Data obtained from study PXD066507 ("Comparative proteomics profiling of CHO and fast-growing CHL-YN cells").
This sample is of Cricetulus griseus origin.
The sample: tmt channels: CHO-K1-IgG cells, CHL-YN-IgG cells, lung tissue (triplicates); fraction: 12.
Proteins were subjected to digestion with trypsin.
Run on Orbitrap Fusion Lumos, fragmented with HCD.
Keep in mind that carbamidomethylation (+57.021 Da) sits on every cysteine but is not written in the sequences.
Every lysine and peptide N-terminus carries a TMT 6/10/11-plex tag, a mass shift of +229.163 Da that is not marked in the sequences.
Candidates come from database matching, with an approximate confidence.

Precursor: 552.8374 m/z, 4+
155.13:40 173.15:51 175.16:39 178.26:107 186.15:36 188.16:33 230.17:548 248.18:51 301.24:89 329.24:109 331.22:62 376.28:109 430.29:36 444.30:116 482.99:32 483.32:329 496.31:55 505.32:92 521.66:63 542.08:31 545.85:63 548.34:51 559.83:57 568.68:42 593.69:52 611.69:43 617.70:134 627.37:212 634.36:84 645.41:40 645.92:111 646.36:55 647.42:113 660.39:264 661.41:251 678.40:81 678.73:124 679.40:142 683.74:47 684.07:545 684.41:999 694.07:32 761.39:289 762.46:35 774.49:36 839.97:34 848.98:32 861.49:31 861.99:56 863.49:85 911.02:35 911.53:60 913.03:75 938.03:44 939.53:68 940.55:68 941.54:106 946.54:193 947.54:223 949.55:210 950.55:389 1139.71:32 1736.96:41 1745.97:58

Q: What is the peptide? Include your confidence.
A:
#1 VTSEDKVKEEK (confidence 99%)

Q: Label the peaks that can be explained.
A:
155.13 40 ?
173.15 51 ?
175.16 39 ?
178.26 107 ?
186.15 36 ?
188.16 33 ?
230.17 548 intact tag
248.18 51 ?
301.24 89 a1
329.24 109 b1
331.22 62 ?
376.28 109 y1
430.29 36 b2
444.30 116 ?
482.99 32 ?
483.32 329 y6³⁺
496.31 55 y4²⁺
505.32 92 y2
521.66 63 y7³⁺
542.08 31 ?
545.85 63 y5²⁺
548.34 51 precursor-H2O⁴⁺
559.83 57 b6²⁺
568.68 42 b9³⁺
593.69 52 y9³⁺
611.69 43 b10³⁺
617.70 134 ?
627.37 212 y10³⁺
634.36 84 y3
645.41 40 ?
645.92 111 ?
646.36 55 b4
647.42 113 ?
660.39 264 ?
661.41 251 ?
678.40 81 ?
678.73 124 ?
679.40 142 ?
683.74 47 ?
684.07 545 ?
684.41 999 ?
694.07 32 ?
761.39 289 b5
762.46 35 ?
774.49 36 ?
839.97 34 ?
848.98 32 ?
861.49 31 ?
861.99 56 ?
863.49 85 ?
911.02 35 ?
911.53 60 ?
913.03 75 ?
938.03 44 ?
939.53 68 ?
940.55 68 y10²⁺
941.54 106 ?
946.54 193 ?
947.54 223 ?
949.55 210 ?
950.55 389 ?
1139.71 32 ?
1736.96 41 ?
1745.97 58 ?

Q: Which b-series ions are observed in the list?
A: b1, b2, b4, b5, b6, b9 and b10.